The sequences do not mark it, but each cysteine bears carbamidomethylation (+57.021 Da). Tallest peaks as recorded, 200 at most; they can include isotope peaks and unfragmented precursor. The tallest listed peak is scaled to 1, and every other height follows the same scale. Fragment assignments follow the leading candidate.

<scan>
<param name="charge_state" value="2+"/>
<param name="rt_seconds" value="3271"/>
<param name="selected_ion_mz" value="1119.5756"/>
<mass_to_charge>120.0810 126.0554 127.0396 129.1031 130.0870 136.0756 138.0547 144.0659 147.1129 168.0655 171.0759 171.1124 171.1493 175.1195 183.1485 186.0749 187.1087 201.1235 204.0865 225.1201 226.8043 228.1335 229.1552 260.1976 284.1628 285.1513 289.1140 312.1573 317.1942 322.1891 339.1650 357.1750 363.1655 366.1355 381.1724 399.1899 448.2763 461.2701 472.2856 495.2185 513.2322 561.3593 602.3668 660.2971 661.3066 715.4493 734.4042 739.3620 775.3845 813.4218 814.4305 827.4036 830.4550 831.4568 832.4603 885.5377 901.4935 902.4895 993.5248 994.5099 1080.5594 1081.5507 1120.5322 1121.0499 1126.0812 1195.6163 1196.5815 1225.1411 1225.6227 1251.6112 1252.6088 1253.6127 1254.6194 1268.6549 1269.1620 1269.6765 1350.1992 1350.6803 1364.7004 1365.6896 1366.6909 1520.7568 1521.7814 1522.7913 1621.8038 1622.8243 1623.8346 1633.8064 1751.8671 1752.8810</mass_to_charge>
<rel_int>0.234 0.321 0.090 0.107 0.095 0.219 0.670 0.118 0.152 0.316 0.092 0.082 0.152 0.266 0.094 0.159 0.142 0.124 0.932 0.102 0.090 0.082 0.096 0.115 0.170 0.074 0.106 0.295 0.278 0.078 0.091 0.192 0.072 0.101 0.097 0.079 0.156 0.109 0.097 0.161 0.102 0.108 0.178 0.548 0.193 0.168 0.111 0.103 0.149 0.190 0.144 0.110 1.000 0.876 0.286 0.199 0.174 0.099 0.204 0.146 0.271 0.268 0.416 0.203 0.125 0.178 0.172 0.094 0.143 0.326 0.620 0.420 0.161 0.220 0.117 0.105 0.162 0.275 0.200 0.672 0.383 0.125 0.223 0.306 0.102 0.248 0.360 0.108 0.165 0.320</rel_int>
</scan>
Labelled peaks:
immonium F 120.0810
immonium Y 136.0756
y1 175.1195
b2 187.1087
int. AGV 228.1335
y2 322.1891
b4-18 357.1750
b8 775.3845
y8-17 813.4218
y8-17+i 814.4305
y8 830.4550
y8+i 831.4568
y8+2i 832.4603
y9 993.5248
y10 1080.5594
y12 1251.6112
y13 1364.7004
Plausible peptides:
  VSTSIETGVLGNSYPPSAGVFR, firm, 99%
Modified residues: none
Elemental formula: C99H156N26O33
Bond coverage: 9 of 21
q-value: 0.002
Source protein: Glucan endo-1,3-beta-glucosidase, acidic-like (OLEA9_A066957, A0A8S0T8E1)
Observed mass: 2237.137 Da

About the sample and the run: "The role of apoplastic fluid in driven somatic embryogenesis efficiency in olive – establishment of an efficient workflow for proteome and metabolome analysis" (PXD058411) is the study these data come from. The sample under study is from Olea europaea subsp. europaea. Conditioned medium centrifuged, filtered (0.45/0.22 µm), lyophilized, TCA/acetone precipitated (or loaded directly), S-Trap trypsin digestion, C18 StageTip cleanup; nanoLC on 50 cm C18, 90 min gradient, Orbitrap Exploris 240 positive DDA top20 HCD. The sample: strain: cultivar Galega vulgar, embryogenic line; material: conditioned culture medium (secretome). Protease for the digest: trypsin. Instrument = Orbitrap Exploris 240.